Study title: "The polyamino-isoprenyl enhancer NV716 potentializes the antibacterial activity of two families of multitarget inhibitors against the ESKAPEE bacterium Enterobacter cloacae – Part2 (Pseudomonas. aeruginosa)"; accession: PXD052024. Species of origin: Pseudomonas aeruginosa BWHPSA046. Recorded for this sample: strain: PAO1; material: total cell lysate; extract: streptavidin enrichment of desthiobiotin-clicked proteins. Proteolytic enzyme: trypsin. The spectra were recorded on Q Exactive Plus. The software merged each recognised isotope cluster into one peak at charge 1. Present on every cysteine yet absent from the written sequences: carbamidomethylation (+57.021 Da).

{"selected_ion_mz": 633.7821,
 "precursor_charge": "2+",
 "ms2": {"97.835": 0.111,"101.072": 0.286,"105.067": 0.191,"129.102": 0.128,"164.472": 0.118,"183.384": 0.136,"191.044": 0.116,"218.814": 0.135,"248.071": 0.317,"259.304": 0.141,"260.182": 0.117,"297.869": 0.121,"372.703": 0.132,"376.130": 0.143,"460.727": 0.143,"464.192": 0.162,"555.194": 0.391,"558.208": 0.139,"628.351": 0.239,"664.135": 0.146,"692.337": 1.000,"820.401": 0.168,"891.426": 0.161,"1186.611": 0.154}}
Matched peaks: 101.072 Imm-Q | 248.071 b2 | 376.130 b3 | 692.337 y6 | 820.401 y7
Sequences that fit:
  SCQAQPTTM[Oxidation]AR 90%
Mass error: +0.3 ppm | Share of listed intensity explained: 39% | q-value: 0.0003 | Protein match: Kappa-casein (CSN3, P02668) | Location: 108-118 | Measured neutral mass: 1265.550 Da | Order taken from the database: S1-C2, P6-R11